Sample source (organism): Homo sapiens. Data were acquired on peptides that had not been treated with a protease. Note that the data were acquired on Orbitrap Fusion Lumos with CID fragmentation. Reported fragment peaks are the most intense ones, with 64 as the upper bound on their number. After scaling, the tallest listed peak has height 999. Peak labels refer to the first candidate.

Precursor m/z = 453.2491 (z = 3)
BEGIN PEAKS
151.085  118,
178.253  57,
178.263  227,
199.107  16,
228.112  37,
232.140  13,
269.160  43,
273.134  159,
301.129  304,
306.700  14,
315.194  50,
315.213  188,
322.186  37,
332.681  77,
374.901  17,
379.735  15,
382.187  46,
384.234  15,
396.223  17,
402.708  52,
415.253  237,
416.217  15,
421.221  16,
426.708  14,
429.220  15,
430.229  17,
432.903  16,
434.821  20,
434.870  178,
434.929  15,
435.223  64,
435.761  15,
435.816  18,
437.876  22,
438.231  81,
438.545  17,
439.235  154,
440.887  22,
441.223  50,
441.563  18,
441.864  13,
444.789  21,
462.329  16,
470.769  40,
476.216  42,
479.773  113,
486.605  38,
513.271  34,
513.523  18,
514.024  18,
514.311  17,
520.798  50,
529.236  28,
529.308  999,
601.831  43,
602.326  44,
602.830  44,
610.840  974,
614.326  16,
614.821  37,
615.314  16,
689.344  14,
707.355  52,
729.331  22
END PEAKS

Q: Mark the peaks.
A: y2 at 232.14; y5(2+) at 315.21; y6(2+) at 379.74; y7(2+) at 415.25; y8(2+) at 479.77; y9(2+) at 529.31; y10(2+) at 610.84; b2 at 301.13; b4 at 529.24; y5-NH3(2+) at 306.70; y8-H2O(2+) at 470.77; y9-NH3(2+) at 520.80; y10-H2O(2+) at 601.83; y10-NH3(2+) at 602.33; b3-H2O at 382.19; a2 at 273.13; y10-NH3(2+) iso1 at 602.83

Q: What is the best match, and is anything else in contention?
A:
* HYVEAEKLRGR, probability 0.99

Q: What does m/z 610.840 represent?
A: The identity of the m/z 610.840 peak is y10(2+): the last 10 residues (YVEAEKLRGR), charge 2+.

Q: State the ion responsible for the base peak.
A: The peak at m/z 529.308 belongs to y9(2+), i.e. the last 9 residues (VEAEKLRGR), charge 2+.